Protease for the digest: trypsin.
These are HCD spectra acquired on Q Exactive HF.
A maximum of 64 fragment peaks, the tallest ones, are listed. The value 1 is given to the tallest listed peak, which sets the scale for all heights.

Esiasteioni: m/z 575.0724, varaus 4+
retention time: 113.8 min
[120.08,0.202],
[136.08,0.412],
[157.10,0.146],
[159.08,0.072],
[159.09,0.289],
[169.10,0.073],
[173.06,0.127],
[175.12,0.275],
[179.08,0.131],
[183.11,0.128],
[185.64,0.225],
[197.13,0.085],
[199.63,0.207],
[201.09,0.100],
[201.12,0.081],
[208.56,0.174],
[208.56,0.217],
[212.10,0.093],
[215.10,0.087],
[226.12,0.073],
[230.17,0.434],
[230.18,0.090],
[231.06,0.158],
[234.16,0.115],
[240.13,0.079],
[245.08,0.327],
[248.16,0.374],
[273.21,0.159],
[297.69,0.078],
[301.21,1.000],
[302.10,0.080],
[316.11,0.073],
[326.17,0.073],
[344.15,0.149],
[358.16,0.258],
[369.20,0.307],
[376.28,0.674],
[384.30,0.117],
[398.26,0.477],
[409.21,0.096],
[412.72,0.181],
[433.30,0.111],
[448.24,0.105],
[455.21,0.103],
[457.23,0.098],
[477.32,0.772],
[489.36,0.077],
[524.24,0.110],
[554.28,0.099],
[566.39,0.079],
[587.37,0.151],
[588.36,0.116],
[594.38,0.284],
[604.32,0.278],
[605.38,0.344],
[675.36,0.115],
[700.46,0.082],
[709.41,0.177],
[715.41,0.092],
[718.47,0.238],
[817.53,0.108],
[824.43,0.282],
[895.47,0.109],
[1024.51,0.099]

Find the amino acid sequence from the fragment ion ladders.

Precursor at m/z 575.0724 and 4+, hence neutral mass 2296.260 Da.

y-ion ladder, read starting at the C-terminus, from H2O plus a proton (19.018):
y1 376.28: +357.26 = K(+229.16)
y2 477.32: +101.04 = T
y3 605.38: +128.06 = Q
y4 718.47: +113.09 = L/I
y5 817.53: +99.06 = V
Final y -> MH+: 1479.74 = a gap, not read here

Beginning at a proton (1.007), read the b ions from the N-terminus:
b1 301.21: +300.20 = A with the terminal +229.16
b2 398.26: +97.05 = P
b4 594.38: +196.12 = tentatively P + V, order unknown
b5 709.41: +115.03 = D
b6 824.43: +115.02 = D
b7 895.47: +71.04 = A
b8 1024.51: +129.04 = E

From b 1024.51, y 817.53 and the neutral mass: 456.24 = a gap, not read here

Result: [+229.1629]-AP(196.12 Da)DDAE(456.24 Da)VLQTK[+229.1629], incomplete where a mass is shown. Each L may be isoleucine.

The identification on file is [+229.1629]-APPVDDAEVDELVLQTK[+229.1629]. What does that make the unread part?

The gap of 196.12 is PV, calculated 196.121.
The gap of 456.24 is VDEL, calculated 456.222.
Whole peptide: calculated 2296.257 Da, measured 2296.260.

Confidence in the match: 99%
Annotation: 376.28 is y1 | 477.32 is y2 | 605.38 is y3 | 718.47 is y4 | 817.53 is y5 | 301.21 is b1 | 398.26 is b2 | 594.38 is b4 | 709.41 is b5 | 824.43 is b6 | 895.47 is b7 | 1024.51 is b8 | 587.37 is y3-18 | 588.36 is y3-17 | 700.46 is y4-18 | 273.21 is a1 | 566.39 is a4 | 197.13 is PV internal | 201.09 is AE internal | 215.10 is VD internal | 231.06 is DD internal | 245.08 is DE internal | 302.10 is DDA internal | 316.11 is DAE internal | 344.15 is EVD internal | 358.16 is DEL internal | 409.21 is PPVD internal | 457.23 is VDEL internal | 524.24 is PPVDD internal | 230.17 is tag ion